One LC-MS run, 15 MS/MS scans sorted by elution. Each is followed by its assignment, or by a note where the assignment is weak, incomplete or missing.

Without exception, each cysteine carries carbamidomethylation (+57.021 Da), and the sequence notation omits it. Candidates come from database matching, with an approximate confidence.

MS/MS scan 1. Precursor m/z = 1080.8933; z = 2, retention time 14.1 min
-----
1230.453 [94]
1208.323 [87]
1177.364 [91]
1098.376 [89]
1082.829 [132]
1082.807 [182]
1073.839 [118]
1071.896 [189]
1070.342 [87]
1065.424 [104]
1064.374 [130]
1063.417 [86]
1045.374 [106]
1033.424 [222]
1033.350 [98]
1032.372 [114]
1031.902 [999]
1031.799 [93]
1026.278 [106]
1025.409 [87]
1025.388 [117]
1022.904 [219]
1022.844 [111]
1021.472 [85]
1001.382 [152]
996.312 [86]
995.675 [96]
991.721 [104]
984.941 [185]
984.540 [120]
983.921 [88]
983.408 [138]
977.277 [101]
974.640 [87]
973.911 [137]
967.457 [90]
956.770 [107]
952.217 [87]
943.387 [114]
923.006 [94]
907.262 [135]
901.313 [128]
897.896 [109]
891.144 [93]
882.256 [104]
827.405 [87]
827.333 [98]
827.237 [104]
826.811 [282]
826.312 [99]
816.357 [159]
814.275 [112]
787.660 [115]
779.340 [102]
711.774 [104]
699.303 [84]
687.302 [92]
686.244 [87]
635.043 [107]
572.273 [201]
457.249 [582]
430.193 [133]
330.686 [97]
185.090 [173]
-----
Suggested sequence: AS[Phospho]PSSPGRQDS[Phospho]DEDDGPQR, 0.40; else ASPSS[Phospho]PGRQDS[Phospho]DEDDGPQR, 0.30; else ASPS[Phospho]SPGRQDS[Phospho]DEDDGPQR, 0.20
The peaks do not settle the modification site.
Source protein: Tight junction protein ZO-3 (TJP3, O95049)
Observed mass: 2159.772 Da
Peak annotations (best match): p-98^2+ at 1031.902, y4 at 457.249, y5 at 572.273, p-18^2+ at 1071.896, y7 at 816.357, y18^2+ at 1045.374, y14^2+ at 826.312, y6 at 687.302, y9 at 1098.376, b10 at 1063.417

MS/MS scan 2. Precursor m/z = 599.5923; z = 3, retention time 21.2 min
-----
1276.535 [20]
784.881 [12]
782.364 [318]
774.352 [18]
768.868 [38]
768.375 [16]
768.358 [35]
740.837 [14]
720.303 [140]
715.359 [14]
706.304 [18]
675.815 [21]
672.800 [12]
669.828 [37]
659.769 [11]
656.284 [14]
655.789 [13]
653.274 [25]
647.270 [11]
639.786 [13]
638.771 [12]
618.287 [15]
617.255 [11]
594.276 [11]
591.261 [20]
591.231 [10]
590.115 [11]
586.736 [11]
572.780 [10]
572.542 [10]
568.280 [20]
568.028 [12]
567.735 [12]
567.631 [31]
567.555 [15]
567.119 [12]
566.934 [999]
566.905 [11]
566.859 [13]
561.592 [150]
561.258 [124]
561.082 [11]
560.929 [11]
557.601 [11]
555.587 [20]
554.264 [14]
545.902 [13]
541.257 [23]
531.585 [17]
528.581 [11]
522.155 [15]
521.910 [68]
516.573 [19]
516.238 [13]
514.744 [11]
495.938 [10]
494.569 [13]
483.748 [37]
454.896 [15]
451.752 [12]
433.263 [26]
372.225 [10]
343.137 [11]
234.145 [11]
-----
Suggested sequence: YS[Phospho]QKEDRYEEEIK, 0.98
Calculated mass: 1795.7666 Da
Backbone bonds with an ion: 3 of 12
Source protein: Tropomyosin alpha-1 chain (TPM1, P09493)
Observed mass: 1795.755 Da
Stretches of unproven order: Y1-Q3, K4-E5, R7-K13
Peak annotations: p-98^3+ at 566.934, b11-98^2+ at 720.303, y10^2+ at 669.828, y7^2+ at 483.748, y8^2+ at 541.257, b9-98^2+ at 591.261, y12-98^2+ at 768.375, b5-98 at 618.287, b10-98^2+ at 655.789

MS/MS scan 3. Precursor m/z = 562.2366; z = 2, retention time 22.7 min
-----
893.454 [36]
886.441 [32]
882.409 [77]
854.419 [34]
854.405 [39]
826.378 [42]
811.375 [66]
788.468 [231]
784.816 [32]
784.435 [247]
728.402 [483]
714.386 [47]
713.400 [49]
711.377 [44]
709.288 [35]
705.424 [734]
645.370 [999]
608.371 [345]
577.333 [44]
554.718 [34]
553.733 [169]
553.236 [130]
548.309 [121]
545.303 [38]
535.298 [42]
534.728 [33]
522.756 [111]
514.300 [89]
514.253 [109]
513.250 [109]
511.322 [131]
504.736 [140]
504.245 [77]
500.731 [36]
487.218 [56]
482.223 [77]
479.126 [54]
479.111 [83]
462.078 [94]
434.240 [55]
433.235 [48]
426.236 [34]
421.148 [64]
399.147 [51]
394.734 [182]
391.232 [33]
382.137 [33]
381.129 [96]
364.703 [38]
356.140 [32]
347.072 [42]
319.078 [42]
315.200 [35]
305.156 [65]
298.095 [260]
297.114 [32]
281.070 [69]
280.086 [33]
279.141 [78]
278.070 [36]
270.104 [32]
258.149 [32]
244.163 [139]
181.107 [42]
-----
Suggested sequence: CHT[Phospho]PPLYR, 0.99
Calculated mass: 1122.4682 Da
Backbone bonds with an ion: 4 of 7
Source protein: Large ribosomal subunit protein eL20 (RPL18A, Q02543)
Observed mass: 1122.459 Da
Stretches of unproven order: P5-R8
Peak annotations: y5 at 645.370, y6-98 at 728.402, b2 at 298.095, p-17^2+ at 553.733, p-18^2+ at 553.236, y4 at 548.309, p-98^2+ at 513.250, b3-98 at 381.129, b3 at 479.111, y7^2+ at 482.223, y3-17 at 434.240, y7-98^2+ at 433.235, y6 at 826.378, y6-98^2+ at 364.703, b2-18 at 280.086, a2 at 270.104

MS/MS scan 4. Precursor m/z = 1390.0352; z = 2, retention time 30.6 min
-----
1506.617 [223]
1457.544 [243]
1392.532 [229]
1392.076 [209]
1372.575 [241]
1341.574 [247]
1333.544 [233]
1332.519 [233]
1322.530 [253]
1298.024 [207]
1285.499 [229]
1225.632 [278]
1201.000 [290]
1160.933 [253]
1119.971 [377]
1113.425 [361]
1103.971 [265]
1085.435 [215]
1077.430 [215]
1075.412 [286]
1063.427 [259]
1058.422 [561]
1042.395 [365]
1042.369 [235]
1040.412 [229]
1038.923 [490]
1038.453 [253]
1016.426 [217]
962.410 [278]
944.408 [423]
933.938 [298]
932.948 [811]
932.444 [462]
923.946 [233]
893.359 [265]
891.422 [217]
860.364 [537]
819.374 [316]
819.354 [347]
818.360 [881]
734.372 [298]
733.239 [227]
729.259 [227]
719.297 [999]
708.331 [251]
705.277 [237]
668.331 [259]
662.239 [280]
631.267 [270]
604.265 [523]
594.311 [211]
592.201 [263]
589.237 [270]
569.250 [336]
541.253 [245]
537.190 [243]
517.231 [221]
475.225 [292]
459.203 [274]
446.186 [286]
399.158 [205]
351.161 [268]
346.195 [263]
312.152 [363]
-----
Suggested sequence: DTLEGAGDTSEVM[Oxidation]DTQAGS[Phospho]VDEENGR, 0.90
Calculated mass: 2778.0811 Da
Backbone bonds with an ion: 10 of 25
Source protein: Set1/Ash2 histone methyltransferase complex subunit ASH2 (ASH2L, Q9UBL3)
Observed mass: 2778.056 Da
Stretches of unproven order: T2-E4, G5-T9, S10-M13, D14-Q16, G18-S19, E23-R26
Peak annotations: y6 at 719.297, y7 at 818.360, b11-18 at 1058.422, b9 at 860.364, y5 at 604.265, y9-98 at 944.408, y9 at 1042.395, b3-18 at 312.152, y10 at 1113.425, b6-18 at 569.250, y4 at 475.225, b4 at 459.203, y22^2+ at 1160.933, b13 at 1322.530, y13 at 1457.544, y25^2+ at 1332.519, y14-98 at 1506.617

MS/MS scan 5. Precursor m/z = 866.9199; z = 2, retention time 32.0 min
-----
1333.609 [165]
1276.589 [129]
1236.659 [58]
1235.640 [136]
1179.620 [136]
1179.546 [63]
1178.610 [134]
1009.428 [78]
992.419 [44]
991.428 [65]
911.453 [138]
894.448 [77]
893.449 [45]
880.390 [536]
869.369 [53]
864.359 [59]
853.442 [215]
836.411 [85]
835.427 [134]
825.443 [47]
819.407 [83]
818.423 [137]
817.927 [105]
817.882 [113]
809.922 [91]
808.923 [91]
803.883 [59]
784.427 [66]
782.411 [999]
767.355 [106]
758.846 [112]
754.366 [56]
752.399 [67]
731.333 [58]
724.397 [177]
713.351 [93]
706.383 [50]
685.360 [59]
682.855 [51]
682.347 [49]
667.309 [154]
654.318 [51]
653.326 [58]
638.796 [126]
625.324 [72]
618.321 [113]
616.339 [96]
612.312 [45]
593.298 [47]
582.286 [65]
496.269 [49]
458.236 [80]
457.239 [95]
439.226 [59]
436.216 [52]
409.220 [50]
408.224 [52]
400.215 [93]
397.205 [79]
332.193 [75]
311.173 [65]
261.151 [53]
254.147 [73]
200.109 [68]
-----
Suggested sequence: VTAQGPGLEPS[Phospho]GNIANK, 0.99
Calculated mass: 1731.8193 Da
Backbone bonds with an ion: 9 of 16
Source protein: Filamin-A (FLNA, P21333)
Observed mass: 1731.825 Da
Stretches of unproven order: V1-A3, G7-L8, P10-S11, G12-I14, N16-K17
Peak annotations: y8-98 at 782.411, y8 at 880.390, b9 at 853.442, b8 at 724.397, y13 at 1333.609, y13^2+ at 667.309, y9-98 at 911.453, p-98^2+ 13C at 818.423, y13-98 at 1235.640, y12-98 13C at 1179.620, b9-18 at 835.427, y12-98 at 1178.610, y12 at 1276.589, y12^2+ at 638.796, y13-98^2+ at 618.321, p-98^2+ at 817.927, y6 at 616.339, b5 at 457.239, b4 at 400.215, b9-17 at 836.411, internal PGLE at 397.205, y9 at 1009.428, y3 at 332.193, b3-18 at 254.147, y9-18 at 991.428, y11 at 1179.546, y7-98 at 685.360, b5-18 at 439.226, y14^2+ at 731.333, y2 at 261.151, y14-98^2+ 13C at 682.855, b8-18 at 706.383, y14-98^2+ at 682.347, b7-18 at 593.298, a9 at 825.443, y9-17 at 992.419

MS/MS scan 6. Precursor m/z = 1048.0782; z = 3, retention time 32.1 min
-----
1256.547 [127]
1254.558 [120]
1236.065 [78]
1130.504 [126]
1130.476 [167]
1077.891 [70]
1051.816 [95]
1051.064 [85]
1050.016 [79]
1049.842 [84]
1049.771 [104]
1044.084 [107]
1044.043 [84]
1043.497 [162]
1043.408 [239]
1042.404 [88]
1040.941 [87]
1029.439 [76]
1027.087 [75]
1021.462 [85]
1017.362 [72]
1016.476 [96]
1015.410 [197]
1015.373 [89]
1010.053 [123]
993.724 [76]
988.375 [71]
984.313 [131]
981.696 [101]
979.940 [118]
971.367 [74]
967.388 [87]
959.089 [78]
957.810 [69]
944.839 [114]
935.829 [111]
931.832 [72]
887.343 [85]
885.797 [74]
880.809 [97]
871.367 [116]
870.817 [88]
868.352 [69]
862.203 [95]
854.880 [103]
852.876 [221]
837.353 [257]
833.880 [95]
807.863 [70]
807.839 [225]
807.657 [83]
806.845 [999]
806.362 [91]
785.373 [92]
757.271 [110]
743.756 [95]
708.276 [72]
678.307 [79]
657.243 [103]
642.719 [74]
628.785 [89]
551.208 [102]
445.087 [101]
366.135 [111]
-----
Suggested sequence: M[Oxidation]KS[Phospho]SS[Phospho]SVTTSETQPCTPSSSDYSDLQR, 0.10; else M[Oxidation]KS[Phospho]S[Phospho]SSVTTSETQPCTPSSSDYSDLQR, 0.10; else M[Oxidation]KSS[Phospho]S[Phospho]SVTTSETQPCTPSSSDYSDLQR, 0.05; else M[Oxidation]KS[Phospho]SSS[Phospho]VTTSETQPCTPSSSDYSDLQR, 0.05
The peaks do not settle the modification site.
Observed mass: 3141.213 Da
Peak annotations (best match): y14^2+ at 806.845, p-98^3+ at 1015.410, y20^2+ at 1130.476, b8 at 984.313, y11 at 1254.558, b16^2+ at 944.839, b16-18^2+ at 935.829, p-17^3+ at 1042.404, y12^2+ at 678.307, y18^2+ at 1029.439, b15-17^2+ at 885.797

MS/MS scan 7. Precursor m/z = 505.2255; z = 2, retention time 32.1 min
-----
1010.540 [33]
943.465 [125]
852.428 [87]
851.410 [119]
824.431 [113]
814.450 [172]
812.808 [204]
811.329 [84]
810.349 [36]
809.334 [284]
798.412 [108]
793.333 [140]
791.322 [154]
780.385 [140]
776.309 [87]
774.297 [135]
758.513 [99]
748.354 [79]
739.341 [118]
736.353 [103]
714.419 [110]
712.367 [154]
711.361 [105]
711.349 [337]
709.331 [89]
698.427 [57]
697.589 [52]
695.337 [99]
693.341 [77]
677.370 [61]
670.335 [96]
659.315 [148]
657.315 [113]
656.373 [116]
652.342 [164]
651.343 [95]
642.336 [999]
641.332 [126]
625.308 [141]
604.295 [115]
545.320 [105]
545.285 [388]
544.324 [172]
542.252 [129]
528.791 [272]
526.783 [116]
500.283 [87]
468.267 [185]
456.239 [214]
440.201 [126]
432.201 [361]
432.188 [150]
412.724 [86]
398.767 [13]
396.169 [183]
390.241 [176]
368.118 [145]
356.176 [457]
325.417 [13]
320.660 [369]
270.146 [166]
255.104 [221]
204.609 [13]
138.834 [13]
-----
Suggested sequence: SLS[Phospho]PICPR, 0.99
Calculated mass: 1008.4464 Da
Backbone bonds with an ion: 4 of 7
Source protein: Mitochondria-eating protein (SPATA18, Q8TC71)
Observed mass: 1008.436 Da
Stretches of unproven order: S1-L2, C6-R8
Peak annotations: y5 at 642.336, y4 at 545.285, y3 at 432.201, y6 at 809.334, p-98^2+ at 456.239, y6-18^2+ at 396.169, b3-98 at 270.146, y6-18 at 791.322, b3 at 368.118, y5-17 at 625.308, y6-98 at 711.361, y7-98^2+ at 412.724

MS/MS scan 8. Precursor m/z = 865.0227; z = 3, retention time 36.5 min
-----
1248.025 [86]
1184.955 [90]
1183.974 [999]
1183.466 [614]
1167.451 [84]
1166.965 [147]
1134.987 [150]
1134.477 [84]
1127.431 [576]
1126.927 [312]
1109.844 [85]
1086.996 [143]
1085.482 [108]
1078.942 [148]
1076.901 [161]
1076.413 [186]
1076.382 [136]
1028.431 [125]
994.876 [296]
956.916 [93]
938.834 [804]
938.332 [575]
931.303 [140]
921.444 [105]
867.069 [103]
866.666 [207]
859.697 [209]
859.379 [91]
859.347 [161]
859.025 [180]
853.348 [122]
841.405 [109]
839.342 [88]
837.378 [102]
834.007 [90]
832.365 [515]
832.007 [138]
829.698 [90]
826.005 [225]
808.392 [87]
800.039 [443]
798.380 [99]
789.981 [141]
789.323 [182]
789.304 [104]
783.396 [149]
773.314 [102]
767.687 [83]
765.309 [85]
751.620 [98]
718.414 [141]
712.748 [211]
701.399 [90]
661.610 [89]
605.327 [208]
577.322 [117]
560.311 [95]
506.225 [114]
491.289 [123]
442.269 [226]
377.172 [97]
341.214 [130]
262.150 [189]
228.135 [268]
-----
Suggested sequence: VQLTYLPHGCPKTS[Phospho]S[Phospho]EEEDSR, 0.70; else VQLTYLPHGCPKT[Phospho]SS[Phospho]EEEDSR, 0.20; else VQLTYLPHGCPKT[Phospho]S[Phospho]SEEEDSR, 0.05
The peaks do not settle the modification site.
Source protein: Inositol hexakisphosphate and diphosphoinositol-pentakisphosphate kinase 2 (PPIP5K2, O43314)
Observed mass: 2592.046 Da
Peak annotations (best match): y19^2+ 13C at 1183.974, y15^2+ 13C at 938.834, y19^2+ at 1183.466, y18^2+ 13C at 1127.431, y15^2+ at 938.332, p-98^3+ at 832.365, y18^2+ at 1126.927, y16^2+ at 994.876, b2 at 228.135, b4 at 442.269, y11^2+ at 712.748, b5 at 605.327, y2 at 262.150, y17^2+ at 1076.413, p-18^3+ at 859.025, p-17^3+ at 859.347, y19-98^2+ 13C at 1134.987, b6 at 718.414, y7 at 931.303, y20^3+ at 832.007, b3 at 341.214, internal LTYL at 491.289, y4 at 506.225, y18^3+ at 751.620, y3 at 377.172, b6-17 at 701.399, y19-98^2+ at 1134.477

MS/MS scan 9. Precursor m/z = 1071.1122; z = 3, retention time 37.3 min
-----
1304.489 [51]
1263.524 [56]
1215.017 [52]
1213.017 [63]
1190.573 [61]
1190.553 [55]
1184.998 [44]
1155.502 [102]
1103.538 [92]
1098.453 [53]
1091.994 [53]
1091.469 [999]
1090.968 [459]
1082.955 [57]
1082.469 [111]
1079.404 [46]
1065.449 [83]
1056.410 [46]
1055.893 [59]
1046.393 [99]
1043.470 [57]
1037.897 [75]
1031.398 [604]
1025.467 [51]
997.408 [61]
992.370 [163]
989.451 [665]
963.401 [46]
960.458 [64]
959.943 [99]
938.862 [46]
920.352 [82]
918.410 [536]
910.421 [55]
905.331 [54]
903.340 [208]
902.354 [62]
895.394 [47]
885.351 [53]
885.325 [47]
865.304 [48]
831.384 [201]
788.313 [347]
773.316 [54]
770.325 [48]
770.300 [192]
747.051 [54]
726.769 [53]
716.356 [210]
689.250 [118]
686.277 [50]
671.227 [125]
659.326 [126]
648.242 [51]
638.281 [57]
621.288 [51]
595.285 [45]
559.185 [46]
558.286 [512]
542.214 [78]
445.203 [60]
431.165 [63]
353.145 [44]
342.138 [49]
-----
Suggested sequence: EESPMDVDQPS[Phospho]PSAQDTQSIASDGTPQGEK, 0.40; else EESPMDVDQPSPSAQDTQS[Phospho]IASDGTPQGEK, 0.20; else EESPMDVDQPSPSAQDT[Phospho]QSIASDGTPQGEK, 0.15; else EESPMDVDQPSPS[Phospho]AQDTQSIASDGTPQGEK, 0.10
The peaks do not settle the modification site.
Source protein: E3 ubiquitin-protein ligase HUWE1 (HUWE1, Q7Z6Z7)
Observed mass: 3210.315 Da
Peak annotations (best match): y21^2+ 13C at 1091.469, y10 at 989.451, b9 at 1031.398, y9 at 918.410, y5 at 558.286, y21^2+ at 1090.968, b7 at 788.313, y7 at 716.356, b8 at 903.340, y8 at 831.384, b7-18 at 770.300, y6 at 659.326, b6-18 at 671.227, b6 at 689.250, y21-17^2+ at 1082.469, p-17^3+ at 1065.449, y18^2+ at 910.421, internal PS[Phospho]PSAQ at 648.242, internal PMDVDQ at 686.277, b8-18 at 885.325, y12^2+ at 595.285

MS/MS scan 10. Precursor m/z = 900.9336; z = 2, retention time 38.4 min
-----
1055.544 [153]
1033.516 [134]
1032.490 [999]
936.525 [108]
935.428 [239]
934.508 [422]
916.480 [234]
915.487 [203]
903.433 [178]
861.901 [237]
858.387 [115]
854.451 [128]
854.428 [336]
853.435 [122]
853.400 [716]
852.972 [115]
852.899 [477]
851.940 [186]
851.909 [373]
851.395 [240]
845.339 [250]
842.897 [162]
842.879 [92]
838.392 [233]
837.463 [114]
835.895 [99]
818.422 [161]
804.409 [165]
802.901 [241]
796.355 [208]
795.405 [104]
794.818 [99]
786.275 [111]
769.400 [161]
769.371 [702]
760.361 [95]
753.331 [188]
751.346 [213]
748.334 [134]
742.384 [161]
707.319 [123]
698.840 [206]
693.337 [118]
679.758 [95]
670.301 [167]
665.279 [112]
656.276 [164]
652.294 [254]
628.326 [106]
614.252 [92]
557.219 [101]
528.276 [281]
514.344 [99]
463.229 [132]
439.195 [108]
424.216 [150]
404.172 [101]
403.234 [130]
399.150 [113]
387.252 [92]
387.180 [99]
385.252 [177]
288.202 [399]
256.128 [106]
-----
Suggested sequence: VPGEDGTLPPTQGS[Phospho]PLR, 0.85
Calculated mass: 1799.8455 Da
Backbone bonds with an ion: 7 of 16
Source protein: Little elongation complex subunit 1 (ICE1, Q9Y2F5)
Observed mass: 1799.853 Da
Stretches of unproven order: P2-T7, T11-S14, L16-R17
Peak annotations: y9 at 1032.490, b8 at 769.371, y9-98 at 934.508, y2 at 288.202, y16^2+ at 851.395, y8 at 935.428, y7 at 838.392, p-98^2+ at 851.940, y3 at 385.252, b7 at 656.276, internal PPTQ at 424.216, y8-98 at 837.463, internal PGED at 399.150, internal PGEDGT at 557.219, y16-17^2+ at 842.879

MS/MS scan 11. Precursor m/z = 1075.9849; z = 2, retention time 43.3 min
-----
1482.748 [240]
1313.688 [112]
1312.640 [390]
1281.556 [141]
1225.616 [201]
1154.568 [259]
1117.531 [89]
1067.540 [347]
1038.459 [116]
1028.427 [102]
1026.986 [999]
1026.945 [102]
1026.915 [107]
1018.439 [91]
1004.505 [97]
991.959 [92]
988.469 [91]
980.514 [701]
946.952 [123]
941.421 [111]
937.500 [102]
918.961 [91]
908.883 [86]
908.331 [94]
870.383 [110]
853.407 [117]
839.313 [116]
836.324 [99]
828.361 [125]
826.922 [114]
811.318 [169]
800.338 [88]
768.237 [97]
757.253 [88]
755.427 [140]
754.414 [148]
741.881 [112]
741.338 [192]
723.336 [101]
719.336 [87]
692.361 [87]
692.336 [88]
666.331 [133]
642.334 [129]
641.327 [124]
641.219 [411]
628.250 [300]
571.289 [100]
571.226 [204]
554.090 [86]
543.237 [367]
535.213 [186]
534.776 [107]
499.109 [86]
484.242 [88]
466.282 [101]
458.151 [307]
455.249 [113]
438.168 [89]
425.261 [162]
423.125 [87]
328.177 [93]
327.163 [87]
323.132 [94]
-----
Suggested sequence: SEDS[Phospho]GIGLSASSPELSEHLR, 0.85; else S[Phospho]EDSGIGLSASSPELSEHLR, 0.15
The peaks do not settle the modification site.
Calculated mass: 2149.9529 Da
Backbone bonds with an ion: 10 of 19
Source protein: Protein DOP1B (DOP1B, Q9Y3R5)
Observed mass: 2149.955 Da
Stretches of unproven order: S1-S4, G5-I6, G7-L8, P13-E14, S16-E17, H18-R20
Peak annotations (best match): p-98^2+ at 1026.986, y8 at 980.514, y12 at 1312.640, y9 at 1067.540, b5-98 at 458.151, b7-98 at 628.250, y10 at 1154.568, y14 at 1482.748, b6-98 at 571.226, y11 at 1225.616, b8-98 at 741.338, a8 at 811.318, y3 at 425.261, y6 at 754.414, b9-98 at 828.361, y5 at 641.327, b8 at 839.313, y16^2+ at 826.922, y14^2+ at 741.881, b9-18 at 908.331, y18-98^2+ at 918.961, b4 at 499.109

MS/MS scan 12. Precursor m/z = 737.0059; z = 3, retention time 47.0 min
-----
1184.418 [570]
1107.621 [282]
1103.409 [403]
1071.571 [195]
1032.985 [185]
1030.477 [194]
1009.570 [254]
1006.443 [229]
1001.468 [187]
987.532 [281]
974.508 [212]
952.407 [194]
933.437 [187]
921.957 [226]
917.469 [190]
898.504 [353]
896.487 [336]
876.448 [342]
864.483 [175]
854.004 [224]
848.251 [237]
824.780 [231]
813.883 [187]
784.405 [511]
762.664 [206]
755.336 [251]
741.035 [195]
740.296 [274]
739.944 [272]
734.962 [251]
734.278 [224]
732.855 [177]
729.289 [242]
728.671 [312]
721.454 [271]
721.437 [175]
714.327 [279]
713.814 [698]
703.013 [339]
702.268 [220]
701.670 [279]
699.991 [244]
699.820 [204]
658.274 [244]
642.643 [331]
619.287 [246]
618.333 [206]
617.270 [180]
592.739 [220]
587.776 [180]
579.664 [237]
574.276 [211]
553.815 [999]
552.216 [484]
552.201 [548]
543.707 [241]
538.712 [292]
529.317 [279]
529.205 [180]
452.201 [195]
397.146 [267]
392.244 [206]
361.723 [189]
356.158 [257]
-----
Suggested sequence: KRSEDDY[Phospho]EPIITYQFPK, 0.85
Calculated mass: 2208.0140 Da
Backbone bonds with an ion: 5 of 16
Source protein: DENN domain-containing protein 2D (DENND2D, Q9H6A0)
Observed mass: 2207.996 Da
Stretches of unproven order: K1-Y7, T12-K17
Peak annotations: y9^2+ at 553.815, b11^2+ at 713.814, b8^2+ at 552.201, b8 at 1103.409, y7 at 896.487, y8 at 1009.570, b12-18^2+ at 755.336, y10^2+ at 618.333

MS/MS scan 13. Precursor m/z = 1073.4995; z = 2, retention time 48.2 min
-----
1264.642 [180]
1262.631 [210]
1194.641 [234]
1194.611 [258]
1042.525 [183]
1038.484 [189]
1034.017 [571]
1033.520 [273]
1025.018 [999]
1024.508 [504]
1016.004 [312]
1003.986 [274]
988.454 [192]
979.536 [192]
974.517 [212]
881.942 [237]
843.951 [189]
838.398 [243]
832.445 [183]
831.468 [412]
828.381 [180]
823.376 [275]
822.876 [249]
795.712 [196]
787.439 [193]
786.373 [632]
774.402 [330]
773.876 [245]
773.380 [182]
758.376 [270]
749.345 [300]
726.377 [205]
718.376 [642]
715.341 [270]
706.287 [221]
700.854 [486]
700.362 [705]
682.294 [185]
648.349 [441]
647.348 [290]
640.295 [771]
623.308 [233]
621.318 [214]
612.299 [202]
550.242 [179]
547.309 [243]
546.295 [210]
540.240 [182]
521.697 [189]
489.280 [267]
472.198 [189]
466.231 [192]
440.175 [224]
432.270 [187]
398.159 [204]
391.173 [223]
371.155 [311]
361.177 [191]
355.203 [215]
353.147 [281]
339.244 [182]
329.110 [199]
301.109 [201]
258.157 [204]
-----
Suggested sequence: ATSEIFHS[Phospho]QSFLATGSNLR, 0.80; else ATSEIFHSQS[Phospho]FLATGSNLR, 0.10
The peaks do not settle the modification site.
Source protein: Septin-10 (SEPTIN10, Q9P0V9)
Observed mass: 2144.984 Da
Peak annotations (best match): p-98^2+ 13C at 1025.018, y7-18 at 700.362, y7 at 718.376, b7 at 786.373, p-98^2+ at 1024.508, y8 at 831.468, b4-18 at 371.155, y13^2+ at 749.345, y6 at 647.348, y14^2+ 13C at 823.376, a7 at 758.376, y4 at 489.280, y14^2+ at 822.876, b12-17^2+ at 706.287, y5 at 546.295, y12-98 at 1262.631

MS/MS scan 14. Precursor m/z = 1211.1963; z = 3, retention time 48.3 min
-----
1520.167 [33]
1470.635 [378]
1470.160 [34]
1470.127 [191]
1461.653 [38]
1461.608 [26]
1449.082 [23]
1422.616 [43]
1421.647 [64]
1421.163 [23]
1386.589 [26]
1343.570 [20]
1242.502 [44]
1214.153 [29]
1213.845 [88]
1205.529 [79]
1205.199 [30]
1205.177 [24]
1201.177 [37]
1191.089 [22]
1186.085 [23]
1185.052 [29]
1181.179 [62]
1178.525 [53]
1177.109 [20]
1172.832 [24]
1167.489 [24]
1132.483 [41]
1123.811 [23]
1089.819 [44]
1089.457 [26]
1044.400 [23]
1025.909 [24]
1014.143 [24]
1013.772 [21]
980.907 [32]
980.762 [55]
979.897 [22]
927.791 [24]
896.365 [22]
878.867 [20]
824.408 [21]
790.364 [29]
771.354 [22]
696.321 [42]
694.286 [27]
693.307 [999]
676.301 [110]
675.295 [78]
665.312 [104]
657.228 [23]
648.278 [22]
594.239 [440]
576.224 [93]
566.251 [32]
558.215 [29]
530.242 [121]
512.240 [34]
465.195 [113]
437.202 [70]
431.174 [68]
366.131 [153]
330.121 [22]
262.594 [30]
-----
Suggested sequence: YSDVEVPASVTGYSFASDGDSGTCS[Phospho]PLRHSFQK, 0.40; else YSDVEVPASVTGYSFASDGDSGTCSPLRHS[Phospho]FQK, 0.35; else YSDVEVPASVTGYSFASDGDS[Phospho]GTCSPLRHSFQK, 0.05
The peaks do not settle the modification site.
Observed mass: 3630.567 Da
Peak annotations (best match): b6 at 693.307, b5 at 594.239, y27^2+ 13C at 1470.635, y27^2+ at 1470.127, b3 at 366.131, b4 at 465.195, a6 at 665.312, b5-18 at 576.224, p-17^3+ at 1205.529, b6-18 at 675.295, a4 at 437.202, internal SDVE at 431.174, p-98^3+ at 1178.525, y22^2+ at 1242.502, y11-18 at 1422.616, y20^2+ at 1132.483, p-18^3+ at 1205.199, b7 at 790.364, y27-17^2+ at 1461.608, y27-98^2+ at 1421.163, y17^2+ at 979.897, y15^2+ at 878.867

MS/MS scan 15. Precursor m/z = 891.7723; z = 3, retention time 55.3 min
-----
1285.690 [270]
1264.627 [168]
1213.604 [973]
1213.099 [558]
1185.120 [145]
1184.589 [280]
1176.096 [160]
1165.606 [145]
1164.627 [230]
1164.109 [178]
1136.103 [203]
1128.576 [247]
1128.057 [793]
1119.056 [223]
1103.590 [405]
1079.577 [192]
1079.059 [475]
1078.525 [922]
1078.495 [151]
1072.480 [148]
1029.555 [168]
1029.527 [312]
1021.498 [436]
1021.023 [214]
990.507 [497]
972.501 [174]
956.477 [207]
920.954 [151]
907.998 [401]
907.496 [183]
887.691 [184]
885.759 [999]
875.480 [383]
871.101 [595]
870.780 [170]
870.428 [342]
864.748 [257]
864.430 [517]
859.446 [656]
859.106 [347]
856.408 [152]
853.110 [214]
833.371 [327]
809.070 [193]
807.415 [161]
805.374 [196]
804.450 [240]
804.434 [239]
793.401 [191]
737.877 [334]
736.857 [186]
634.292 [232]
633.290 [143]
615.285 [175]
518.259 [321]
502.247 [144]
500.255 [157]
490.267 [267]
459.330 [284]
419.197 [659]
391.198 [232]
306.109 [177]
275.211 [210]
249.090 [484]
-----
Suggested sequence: M[Oxidation]TGLVDEAIDTKS[Phospho]LLDASEEAIKK, 0.75; else M[Oxidation]TGLVDEAIDT[Phospho]KSLLDASEEAIKK, 0.20
The peaks do not settle the modification site.
Source protein: Vinculin (VCL, P18206)
Observed mass: 2672.295 Da
Peak annotations (best match): p-18^3+ at 885.759, y22^2+ 13C at 1213.604, y19^2+ at 1078.525, y20^2+ at 1128.057, b4 at 419.197, p-98^3+ 13C at 859.446, y22^2+ at 1213.099, y15^2+ at 864.430, y9 at 990.507, b2 at 249.090, y20-98^2+ at 1079.059, y10 at 1103.590, y8 at 875.480, p-98^3+ at 859.106, b8 at 833.371, b5 at 518.259, y19-98^2+ at 1029.527, y4 at 459.330, y21^2+ at 1184.589, y12-98 at 1285.690, a5 at 490.267, y7 at 804.450, a4 at 391.198, y20-18^2+ at 1119.056, y18^2+ at 1021.023, y2 at 275.211, y17^2+ at 956.477, a8 at 805.374, y22^3+ at 809.070, b15-98^2+ at 793.401, b14-98^2+ at 736.857, y17-98^2+ at 907.496, y22-98^2+ at 1164.109, b3 at 306.109, b6-18 at 615.285, y9-18 at 972.501, y21-17^2+ at 1176.096, b5-18 at 500.255, y16^2+ at 920.954, b6 at 633.290

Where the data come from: The analysed material came from Homo sapiens. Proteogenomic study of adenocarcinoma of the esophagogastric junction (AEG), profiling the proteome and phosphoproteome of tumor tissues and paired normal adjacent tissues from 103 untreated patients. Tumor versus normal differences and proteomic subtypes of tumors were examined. Protease used: trypsin. The data come from autoflex.